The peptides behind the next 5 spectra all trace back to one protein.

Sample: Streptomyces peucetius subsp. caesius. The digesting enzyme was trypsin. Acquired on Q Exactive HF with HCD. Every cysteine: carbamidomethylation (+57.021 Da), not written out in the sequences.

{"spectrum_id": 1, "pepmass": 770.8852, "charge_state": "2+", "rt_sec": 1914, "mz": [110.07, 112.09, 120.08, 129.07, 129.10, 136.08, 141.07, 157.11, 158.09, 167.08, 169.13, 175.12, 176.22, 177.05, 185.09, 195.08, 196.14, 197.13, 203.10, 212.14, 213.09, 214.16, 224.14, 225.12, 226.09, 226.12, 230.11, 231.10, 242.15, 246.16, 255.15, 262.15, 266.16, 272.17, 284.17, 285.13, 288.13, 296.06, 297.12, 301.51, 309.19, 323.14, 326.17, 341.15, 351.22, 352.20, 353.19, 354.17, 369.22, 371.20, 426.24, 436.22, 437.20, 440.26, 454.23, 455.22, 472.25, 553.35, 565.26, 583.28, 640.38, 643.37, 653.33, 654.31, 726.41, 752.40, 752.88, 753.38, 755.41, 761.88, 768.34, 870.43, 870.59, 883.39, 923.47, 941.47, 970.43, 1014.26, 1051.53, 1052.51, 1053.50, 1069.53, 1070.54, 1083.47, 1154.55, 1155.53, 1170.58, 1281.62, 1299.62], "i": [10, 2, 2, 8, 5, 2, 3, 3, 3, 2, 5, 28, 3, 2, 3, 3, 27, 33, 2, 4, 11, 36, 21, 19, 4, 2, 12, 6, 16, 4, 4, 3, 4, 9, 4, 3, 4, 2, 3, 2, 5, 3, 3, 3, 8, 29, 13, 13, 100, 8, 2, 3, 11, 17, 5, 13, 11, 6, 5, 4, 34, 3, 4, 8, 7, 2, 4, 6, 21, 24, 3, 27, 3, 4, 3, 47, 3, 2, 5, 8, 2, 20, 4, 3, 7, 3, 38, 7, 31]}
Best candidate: QLETQADDSLAPPR
Confidence: 99%
Lower-ranked matches: none found
Fragment ions: [(112.09, "R-NH3 immonium"), (157.11, "y(1)-H2O+"), (158.09, "y(1)-NH3+"), (175.12, "y(1)+"), (203.10, "internal-ET-CO"), (213.09, "internal-ET-H2O"), (214.16, "a(2)+"), (224.14, "b(2)-H2O+"), (225.12, "b(2)-NH3+"), (230.11, "internal-TQ"), (231.10, "internal-ET"), (242.15, "b(2)+"), (255.15, "y(2)-NH3+"), (272.17, "y(2)+"), (351.22, "y(3)-H2O+"), (352.20, "y(3)-NH3+"), (354.17, "b(3)-NH3+"), (369.22, "y(3)+"), (371.20, "b(3)+"), (440.26, "y(4)+"), (454.23, "b(4)-H2O+"), (455.22, "b(4)-NH3+"), (553.35, "y(5)+"), (583.28, "b(5)-NH3+"), (640.38, "y(6)+"), (653.33, "b(6)-H2O+"), (654.31, "b(6)-NH3+"), (755.41, "y(7)+"), (761.88, "prec-H2O++"), (870.43, "y(8)+"), (883.39, "b(8)-H2O+"), (923.47, "y(9)-H2O+"), (941.47, "y(9)+"), (1052.51, "y(10)-NH3+"), (1069.53, "y(10)+"), (1154.55, "b(11)-H2O+"), (1170.58, "y(11)+"), (1281.62, "y(12)-H2O+"), (1299.62, "y(12)+")]

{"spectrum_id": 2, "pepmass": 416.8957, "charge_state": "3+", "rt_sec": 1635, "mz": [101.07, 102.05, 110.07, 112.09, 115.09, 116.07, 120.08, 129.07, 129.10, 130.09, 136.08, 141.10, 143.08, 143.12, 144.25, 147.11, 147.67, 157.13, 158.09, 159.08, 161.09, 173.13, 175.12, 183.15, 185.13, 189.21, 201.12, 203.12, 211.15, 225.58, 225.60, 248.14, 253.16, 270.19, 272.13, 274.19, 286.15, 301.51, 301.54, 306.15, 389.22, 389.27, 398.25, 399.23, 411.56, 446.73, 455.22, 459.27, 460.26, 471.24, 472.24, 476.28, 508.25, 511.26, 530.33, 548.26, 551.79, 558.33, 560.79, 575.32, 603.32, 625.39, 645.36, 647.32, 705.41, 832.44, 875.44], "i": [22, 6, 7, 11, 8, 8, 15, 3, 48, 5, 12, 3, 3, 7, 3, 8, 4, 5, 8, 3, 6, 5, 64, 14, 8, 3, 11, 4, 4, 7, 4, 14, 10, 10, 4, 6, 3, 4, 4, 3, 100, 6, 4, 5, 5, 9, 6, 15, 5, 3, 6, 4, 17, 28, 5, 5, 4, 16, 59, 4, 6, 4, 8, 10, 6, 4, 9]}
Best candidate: KVEDLRGFER
Confidence: 99%
Lower-ranked matches: none found
Fragment ions: [(102.05, "E immonium"), (112.09, "R-NH3 immonium"), (120.08, "F immonium"), (158.09, "y(1)-NH3+"), (175.12, "y(1)+"), (211.15, "b(2)-NH3+"), (270.19, "internal-LR"), (286.15, "y(2)-H2O+"), (389.22, "y(6)++"), (446.73, "y(7)++"), (455.22, "b(4)-NH3+"), (472.24, "b(4)+"), (508.25, "y(4)+"), (511.26, "y(8)++"), (551.79, "y(9)-H2O++"), (560.79, "y(9)++"), (647.32, "y(5)-NH3+"), (875.44, "y(7)-NH3+")]

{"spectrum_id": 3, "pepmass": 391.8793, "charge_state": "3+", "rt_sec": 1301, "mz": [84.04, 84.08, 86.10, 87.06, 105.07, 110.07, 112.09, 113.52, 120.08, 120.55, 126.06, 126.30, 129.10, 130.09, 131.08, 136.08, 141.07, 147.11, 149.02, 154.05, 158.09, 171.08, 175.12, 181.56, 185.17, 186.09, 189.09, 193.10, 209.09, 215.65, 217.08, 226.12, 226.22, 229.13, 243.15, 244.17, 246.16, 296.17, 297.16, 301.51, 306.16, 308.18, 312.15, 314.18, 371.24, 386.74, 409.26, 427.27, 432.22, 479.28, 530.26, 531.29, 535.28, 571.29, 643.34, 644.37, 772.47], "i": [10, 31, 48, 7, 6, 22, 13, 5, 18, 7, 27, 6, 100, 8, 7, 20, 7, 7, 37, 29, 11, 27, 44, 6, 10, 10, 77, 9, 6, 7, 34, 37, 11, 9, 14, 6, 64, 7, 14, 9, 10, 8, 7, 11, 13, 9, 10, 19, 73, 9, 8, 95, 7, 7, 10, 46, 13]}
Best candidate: SEANKIVGEAR
Confidence: 99%
Lower-ranked matches: none found
Fragment ions: [(84.04, "E-H2O immonium"), (84.08, "K-NH3 immonium"), (86.10, "L/I immonium"), (87.06, "N immonium"), (112.09, "R-NH3 immonium"), (158.09, "y(1)-NH3+"), (175.12, "y(1)+"), (186.09, "internal-AN"), (189.09, "a(2)+"), (217.08, "b(2)+"), (229.13, "y(2)-NH3+"), (243.15, "internal-NK"), (246.16, "y(2)+"), (296.17, "y(8)+++"), (314.18, "y(6)-NH3++"), (386.74, "y(7)++"), (427.27, "internal-ANKI"), (432.22, "y(4)+"), (479.28, "y(9)++"), (530.26, "b(5)+"), (531.29, "y(5)+"), (643.34, "b(6)+"), (644.37, "y(6)+"), (772.47, "y(7)+")]

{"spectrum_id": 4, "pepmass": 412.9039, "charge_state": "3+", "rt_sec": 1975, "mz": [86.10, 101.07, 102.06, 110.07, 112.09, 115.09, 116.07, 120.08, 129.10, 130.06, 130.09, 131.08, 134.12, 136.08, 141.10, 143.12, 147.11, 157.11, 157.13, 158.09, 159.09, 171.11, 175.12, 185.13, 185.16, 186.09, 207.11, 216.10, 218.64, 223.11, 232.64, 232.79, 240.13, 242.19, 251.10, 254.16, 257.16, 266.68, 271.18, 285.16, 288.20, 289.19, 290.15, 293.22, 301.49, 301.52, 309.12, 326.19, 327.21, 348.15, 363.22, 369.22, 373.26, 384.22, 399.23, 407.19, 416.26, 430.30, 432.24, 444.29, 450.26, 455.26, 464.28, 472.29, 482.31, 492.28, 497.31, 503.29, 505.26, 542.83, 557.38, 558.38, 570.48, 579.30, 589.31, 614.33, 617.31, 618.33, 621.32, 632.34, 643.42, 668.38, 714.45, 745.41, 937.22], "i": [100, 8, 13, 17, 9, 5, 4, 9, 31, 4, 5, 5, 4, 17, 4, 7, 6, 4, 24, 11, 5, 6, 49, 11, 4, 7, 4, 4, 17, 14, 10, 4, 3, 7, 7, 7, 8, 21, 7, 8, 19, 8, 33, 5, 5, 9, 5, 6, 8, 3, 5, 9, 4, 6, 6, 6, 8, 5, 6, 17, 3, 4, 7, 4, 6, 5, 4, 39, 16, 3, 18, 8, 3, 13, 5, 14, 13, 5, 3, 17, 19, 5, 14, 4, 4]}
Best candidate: LKSYLESQLR
Confidence: 99%
Lower-ranked matches: none found
Fragment ions: [(86.10, "L/I immonium"), (101.07, "Q immonium"), (102.06, "E immonium"), (112.09, "R-NH3 immonium"), (136.08, "Y immonium"), (157.11, "y(1)-H2O+"), (158.09, "y(1)-NH3+"), (175.12, "y(1)+"), (242.19, "b(2)+"), (271.18, "y(2)-NH3+"), (288.20, "y(2)+"), (399.23, "y(3)-NH3+"), (416.26, "y(3)+"), (492.28, "b(4)+"), (503.29, "y(4)+"), (614.33, "y(5)-H2O+"), (632.34, "y(5)+")]

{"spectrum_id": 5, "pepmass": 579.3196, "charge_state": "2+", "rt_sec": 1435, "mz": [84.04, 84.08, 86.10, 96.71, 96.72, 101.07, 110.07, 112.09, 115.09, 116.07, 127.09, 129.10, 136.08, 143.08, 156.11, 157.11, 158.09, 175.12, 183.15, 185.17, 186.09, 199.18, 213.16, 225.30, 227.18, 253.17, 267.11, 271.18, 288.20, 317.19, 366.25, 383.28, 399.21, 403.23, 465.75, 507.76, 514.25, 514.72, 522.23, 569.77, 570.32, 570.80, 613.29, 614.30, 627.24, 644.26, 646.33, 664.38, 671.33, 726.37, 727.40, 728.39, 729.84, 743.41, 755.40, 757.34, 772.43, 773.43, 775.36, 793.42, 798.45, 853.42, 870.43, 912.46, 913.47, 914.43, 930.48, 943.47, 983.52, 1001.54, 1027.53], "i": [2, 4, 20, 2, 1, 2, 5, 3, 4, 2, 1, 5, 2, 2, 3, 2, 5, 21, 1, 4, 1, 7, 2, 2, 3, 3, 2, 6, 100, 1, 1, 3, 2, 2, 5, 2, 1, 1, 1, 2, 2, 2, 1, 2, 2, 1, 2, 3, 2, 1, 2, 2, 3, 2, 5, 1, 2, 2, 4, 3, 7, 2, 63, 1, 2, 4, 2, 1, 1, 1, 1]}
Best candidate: LLRENEDLR
Confidence: 99%
Lower-ranked matches: none found
Fragment ions: [(84.04, "E-H2O immonium"), (86.10, "L/I immonium"), (112.09, "R-NH3 immonium"), (157.11, "y(1)-H2O+"), (158.09, "y(1)-NH3+"), (175.12, "y(1)+"), (199.18, "a(2)+"), (227.18, "b(2)+"), (271.18, "y(2)-NH3+"), (288.20, "y(2)+"), (366.25, "b(3)-NH3+"), (383.28, "b(3)+"), (403.23, "y(3)+"), (570.32, "prec-H2O++"), (570.80, "prec-NH3++"), (755.40, "b(6)+"), (757.34, "y(6)-H2O+"), (775.36, "y(6)+"), (870.43, "b(7)+"), (914.43, "y(7)-NH3+"), (983.52, "b(8)+"), (1027.53, "y(8)-NH3+")]

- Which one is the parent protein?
  Cell wall synthesis protein Wag31 (OGH68_09060, A0ABY6I4E7).

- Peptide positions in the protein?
  LLRENEDLR (41-49), SEANKIVGEAR (204-214), KVEDLRGFER (256-265), LKSYLESQLR (271-280), QLETQADDSLAPPR (281-294).

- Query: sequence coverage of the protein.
  covered=54; length=380 residues; coverage=14%